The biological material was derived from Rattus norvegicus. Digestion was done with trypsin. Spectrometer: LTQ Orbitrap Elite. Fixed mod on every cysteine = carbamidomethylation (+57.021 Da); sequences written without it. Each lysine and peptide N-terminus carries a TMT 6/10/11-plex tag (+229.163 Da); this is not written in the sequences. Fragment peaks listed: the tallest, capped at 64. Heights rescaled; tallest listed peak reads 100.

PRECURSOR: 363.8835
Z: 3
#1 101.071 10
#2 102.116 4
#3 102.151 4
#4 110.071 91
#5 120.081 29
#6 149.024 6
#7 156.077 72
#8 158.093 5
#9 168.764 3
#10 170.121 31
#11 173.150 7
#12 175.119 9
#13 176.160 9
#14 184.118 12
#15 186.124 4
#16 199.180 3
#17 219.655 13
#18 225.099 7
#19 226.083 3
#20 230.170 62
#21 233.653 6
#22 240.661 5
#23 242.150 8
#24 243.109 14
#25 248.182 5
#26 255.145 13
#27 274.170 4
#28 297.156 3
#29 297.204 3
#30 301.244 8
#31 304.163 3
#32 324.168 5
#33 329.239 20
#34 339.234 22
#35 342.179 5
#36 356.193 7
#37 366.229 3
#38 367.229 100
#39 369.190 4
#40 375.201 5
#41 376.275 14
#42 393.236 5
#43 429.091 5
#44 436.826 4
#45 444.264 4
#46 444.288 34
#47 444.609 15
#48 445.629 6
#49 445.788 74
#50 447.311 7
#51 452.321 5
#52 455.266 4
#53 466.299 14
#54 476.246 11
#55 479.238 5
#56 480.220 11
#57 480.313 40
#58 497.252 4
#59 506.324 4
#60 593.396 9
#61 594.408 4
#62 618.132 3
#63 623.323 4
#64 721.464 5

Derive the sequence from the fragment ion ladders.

For the precursor at m/z 363.8835 in charge state 3+, the neutral mass is 1088.629 Da.

y ladder from the C-terminus, baseline water + proton = 19.018:
y1 156.077: +137.059 = H
y2 255.145: +99.068 = V
y3 369.190: +114.045 = N
y4 497.252: +128.062 = Q
MH+ exceeds the last y ion by 592.38, corresponding to a gap of unknown composition

The b series is read from the N-terminus and starts from a proton (1.007):
b1 367.229: +366.222 = H with the terminal +229.16
b2 480.313: +113.084 = L/I
b3 593.396: +113.083 = L/I
b4 721.464: +128.068 = Q
Subtract the last b ion from the whole peptide (MH+, less water): 350.16 = a gap of unknown composition

The peptide HLLQNVH is the match, with a theoretical mass of 1088.629 Da. Caveat: nothing in these steps tells L from I.

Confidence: firm
Matched peaks:
| m/z | ion |
|---|---|
| 101.071 | imm Q |
| 110.071 | imm H |
| 156.077 | y1 |
| 184.118 | b1²⁺ |
| 230.170 | cleaved tag |
| 240.661 | b2²⁺ |
| 242.150 | LQ internal |
| 243.109 | QN internal |
| 255.145 | y2 |
| 297.156 | y5-NH3²⁺ |
| 297.204 | b3²⁺ |
| 339.234 | a1 |
| 342.179 | QNV internal |
| 356.193 | LQN internal |
| 367.229 | b1 |
| 369.190 | y3 |
| 452.321 | a2 |
| 479.238 | y4-H2O |
| 480.220 | y4-NH3 |
| 480.313 | b2 |
| 497.252 | y4 |
| 593.396 | b3 |
| 721.464 | b4 |